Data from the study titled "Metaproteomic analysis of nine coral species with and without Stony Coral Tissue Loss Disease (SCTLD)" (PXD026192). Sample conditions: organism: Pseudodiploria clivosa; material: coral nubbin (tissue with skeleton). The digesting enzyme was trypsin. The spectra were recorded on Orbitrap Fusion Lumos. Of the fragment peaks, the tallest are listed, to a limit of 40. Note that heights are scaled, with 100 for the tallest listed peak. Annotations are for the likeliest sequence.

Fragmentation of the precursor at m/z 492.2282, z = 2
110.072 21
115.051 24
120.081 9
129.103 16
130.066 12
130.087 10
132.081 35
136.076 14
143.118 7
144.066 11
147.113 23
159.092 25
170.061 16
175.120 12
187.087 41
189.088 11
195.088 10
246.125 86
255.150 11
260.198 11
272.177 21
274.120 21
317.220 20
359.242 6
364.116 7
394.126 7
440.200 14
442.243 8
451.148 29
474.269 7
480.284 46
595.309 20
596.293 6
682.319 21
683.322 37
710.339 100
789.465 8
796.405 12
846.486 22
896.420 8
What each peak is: y_1 (147.113); y_2 (260.198); y_3 (317.220); y_4 (480.284); y_5 (595.309); y_6 (710.339); y_7 (896.420); b_2 (274.120); y_1-H2O (129.103); y_1-NH3 (130.087); y_7-NH3^2+ (440.200); a_2 (246.125); int. DDY (394.126); int. DDYG (451.148); immonium Y (136.076); immonium W (159.092)
Match: SWDDYGIK
Certainty: almost certain, 99%
Formula: C45H62N10O15
Theoretical neutral mass: 982.4396 Da
Explained intensity: 54%
Backbone bonds with an ion: 7 of 7
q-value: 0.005
Precursor neutral mass: 982.442 Da
Order not fixed by the main ion series: none